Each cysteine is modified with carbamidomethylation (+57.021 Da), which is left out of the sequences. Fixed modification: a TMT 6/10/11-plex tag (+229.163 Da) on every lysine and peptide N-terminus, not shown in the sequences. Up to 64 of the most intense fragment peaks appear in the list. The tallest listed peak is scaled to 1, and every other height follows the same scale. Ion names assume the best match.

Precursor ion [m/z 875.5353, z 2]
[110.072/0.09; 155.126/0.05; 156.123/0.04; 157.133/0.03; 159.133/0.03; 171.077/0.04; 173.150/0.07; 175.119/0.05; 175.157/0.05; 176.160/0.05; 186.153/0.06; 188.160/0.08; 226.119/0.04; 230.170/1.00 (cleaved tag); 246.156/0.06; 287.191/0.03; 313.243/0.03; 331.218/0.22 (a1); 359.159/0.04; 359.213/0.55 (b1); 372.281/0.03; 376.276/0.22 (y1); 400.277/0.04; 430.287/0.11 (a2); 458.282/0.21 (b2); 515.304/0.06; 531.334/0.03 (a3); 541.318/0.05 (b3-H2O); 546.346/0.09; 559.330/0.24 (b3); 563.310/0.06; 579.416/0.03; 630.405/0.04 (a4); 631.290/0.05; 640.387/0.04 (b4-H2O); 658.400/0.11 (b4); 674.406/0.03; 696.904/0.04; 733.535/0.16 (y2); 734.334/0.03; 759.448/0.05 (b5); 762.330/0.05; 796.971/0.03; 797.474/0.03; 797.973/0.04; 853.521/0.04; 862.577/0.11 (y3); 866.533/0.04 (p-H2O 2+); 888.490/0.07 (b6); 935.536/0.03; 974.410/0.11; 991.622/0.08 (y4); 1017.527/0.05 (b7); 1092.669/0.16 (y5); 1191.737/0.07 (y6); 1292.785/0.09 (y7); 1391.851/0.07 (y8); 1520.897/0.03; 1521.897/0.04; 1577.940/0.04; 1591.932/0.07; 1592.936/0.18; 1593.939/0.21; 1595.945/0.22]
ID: EVTVTEEKK (almost certain)
Modifications: only the fixed ones
Molecular formula: C69[13C]12H139N14[15N]3O24
Error: +3.9 ppm
Matched intensity: 61%
Bonds covered: 8 of 8
Protein: Titin (Ttn, A2ASS6)
Location: 10592-10600
Species: Mus musculus
Observed mass: 1749.056 Da
Residues whose order the peaks leave open: none

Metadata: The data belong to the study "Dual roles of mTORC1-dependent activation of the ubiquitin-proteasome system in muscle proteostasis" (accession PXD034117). The sample was obtained from Mus musculus. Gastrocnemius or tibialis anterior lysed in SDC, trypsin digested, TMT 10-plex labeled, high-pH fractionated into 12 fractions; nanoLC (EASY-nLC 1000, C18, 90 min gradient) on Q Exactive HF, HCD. The sample: material: skeletal muscle. For digestion, trypsin was used. Data acquired on Q Exactive HF.